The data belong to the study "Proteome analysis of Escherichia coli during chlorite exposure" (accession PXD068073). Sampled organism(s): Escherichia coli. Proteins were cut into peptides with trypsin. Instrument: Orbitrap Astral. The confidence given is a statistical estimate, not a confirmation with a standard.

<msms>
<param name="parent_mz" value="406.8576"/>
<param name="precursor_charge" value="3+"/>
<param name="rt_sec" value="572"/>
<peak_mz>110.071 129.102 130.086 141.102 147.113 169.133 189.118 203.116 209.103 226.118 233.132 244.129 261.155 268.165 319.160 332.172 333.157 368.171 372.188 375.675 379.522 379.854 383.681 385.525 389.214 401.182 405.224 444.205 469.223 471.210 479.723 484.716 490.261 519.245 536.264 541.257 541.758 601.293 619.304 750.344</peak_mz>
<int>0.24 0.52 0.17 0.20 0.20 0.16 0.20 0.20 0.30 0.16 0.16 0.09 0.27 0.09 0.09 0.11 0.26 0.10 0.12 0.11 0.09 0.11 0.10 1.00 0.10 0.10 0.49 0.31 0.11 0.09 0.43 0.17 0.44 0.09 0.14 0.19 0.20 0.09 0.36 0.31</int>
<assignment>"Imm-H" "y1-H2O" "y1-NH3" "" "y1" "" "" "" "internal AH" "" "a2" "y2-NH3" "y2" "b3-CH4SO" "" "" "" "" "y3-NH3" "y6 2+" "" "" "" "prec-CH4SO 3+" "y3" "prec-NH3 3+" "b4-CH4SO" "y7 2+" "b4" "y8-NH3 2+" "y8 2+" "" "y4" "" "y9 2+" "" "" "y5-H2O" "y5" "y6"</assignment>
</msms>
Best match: M[Oxidation]LAHMETQNK (99%)
Modified residues: oxidation on M1; Chemical formula: C49H83N15O17S2; Theoretical neutral mass: 1217.5533 Da; Mass error: -1.9 ppm; Bond coverage: 9 of 9; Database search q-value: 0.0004; Species: Escherichia coli; Cleavage: one end was not made by the enzyme; Order taken from the database: none